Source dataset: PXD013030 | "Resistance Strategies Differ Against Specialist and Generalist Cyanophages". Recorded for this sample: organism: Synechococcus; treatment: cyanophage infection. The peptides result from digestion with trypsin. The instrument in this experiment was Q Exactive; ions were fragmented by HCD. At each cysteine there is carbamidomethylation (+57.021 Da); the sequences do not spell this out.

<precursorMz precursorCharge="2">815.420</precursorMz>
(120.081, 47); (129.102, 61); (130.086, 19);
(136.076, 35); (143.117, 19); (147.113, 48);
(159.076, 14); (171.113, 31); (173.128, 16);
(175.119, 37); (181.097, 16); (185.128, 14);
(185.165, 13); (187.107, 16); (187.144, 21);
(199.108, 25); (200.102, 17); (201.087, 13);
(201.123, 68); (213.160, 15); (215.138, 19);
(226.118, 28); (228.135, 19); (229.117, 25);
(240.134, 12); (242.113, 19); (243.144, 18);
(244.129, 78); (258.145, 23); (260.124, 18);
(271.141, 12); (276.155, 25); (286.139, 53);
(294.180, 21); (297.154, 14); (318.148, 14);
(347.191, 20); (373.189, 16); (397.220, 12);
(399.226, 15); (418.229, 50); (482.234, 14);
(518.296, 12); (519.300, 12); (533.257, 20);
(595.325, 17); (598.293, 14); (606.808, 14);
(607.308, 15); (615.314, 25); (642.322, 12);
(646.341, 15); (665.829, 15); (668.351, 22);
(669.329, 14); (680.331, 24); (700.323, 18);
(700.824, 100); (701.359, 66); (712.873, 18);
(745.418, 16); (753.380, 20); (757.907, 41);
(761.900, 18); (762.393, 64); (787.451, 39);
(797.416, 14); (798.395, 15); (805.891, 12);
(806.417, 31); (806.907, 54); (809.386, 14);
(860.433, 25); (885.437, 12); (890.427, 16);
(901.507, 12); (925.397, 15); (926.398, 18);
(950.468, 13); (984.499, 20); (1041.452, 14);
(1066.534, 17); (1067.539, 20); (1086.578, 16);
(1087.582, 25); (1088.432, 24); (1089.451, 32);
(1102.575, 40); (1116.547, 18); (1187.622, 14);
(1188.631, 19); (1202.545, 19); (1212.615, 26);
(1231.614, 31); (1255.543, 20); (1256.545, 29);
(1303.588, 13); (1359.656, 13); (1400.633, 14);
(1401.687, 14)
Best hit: DLGLENKDVLDAAEK - almost certain
Modified residues: none | Molecular formula: C69H116N18O27 | Explained intensity: 37% | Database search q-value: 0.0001 | Neutral mass: 1628.825 Da | Stretches of unproven order: N6-K7
Annotation: 147.113 y1; 276.155 y2; 347.191 y3; 418.229 y4; 533.257 y5; 646.341 y6; 745.418 y7; 860.433 y8; 1102.575 y10; 1231.614 y11; 701.359 y13^2+; 757.907 y14^2+; 229.117 b2; 286.139 b3; 399.226 b4; 885.437 b8; 984.499 b9; 1212.615 b11; 606.808 b11^2+; 129.102 y1-H2O; 130.086 y1-NH3; 607.308 y11-H2O^2+; 753.380 b7-NH3; 598.293 b11-NH3^2+; 669.329 b13-NH3^2+; 201.123 a2; 258.145 a3; 806.417 precursor-H2O^2+; 806.907 precursor-NH3^2+